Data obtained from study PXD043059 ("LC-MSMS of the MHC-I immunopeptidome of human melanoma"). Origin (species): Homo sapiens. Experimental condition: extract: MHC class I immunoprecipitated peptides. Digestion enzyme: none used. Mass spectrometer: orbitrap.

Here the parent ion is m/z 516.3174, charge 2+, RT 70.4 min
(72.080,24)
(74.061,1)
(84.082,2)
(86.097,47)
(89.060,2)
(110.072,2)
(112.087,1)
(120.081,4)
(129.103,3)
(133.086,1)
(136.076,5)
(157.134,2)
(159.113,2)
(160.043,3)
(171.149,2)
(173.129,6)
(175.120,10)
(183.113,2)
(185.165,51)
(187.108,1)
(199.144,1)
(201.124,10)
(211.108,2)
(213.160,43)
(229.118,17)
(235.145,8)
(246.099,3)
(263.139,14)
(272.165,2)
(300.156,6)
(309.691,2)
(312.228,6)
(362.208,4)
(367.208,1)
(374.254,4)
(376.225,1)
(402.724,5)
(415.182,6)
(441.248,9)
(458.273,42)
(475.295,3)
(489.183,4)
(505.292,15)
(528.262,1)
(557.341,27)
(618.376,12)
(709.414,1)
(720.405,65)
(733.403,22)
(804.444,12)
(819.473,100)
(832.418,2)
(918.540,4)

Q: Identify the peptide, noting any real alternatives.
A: LVVYVPSVR
Est. probability: 99%

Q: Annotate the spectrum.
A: y7 819.47; y6 720.41; a2 185.17; Imm-L/I 86.10; b2 213.16; y4 458.27; y5 557.34; Imm-V 72.08; internal VY 263.14; y1 175.12; y4-NH3 441.25; internal VY-CO 235.15; b3 312.23; Imm-Y 136.08; internal VVY 362.21; y8 918.54; b4 475.30; internal VV-CO 171.15; internal SV-CO 159.11; internal SV 187.11; internal VV 199.14; Imm-R-NH3 112.09

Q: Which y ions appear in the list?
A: y1, y4, y5, y6, y7 and y8.

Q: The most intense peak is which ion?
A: What appears at m/z 819.473 is y7, namely the last 7 residues (VYVPSVR), charge 1+.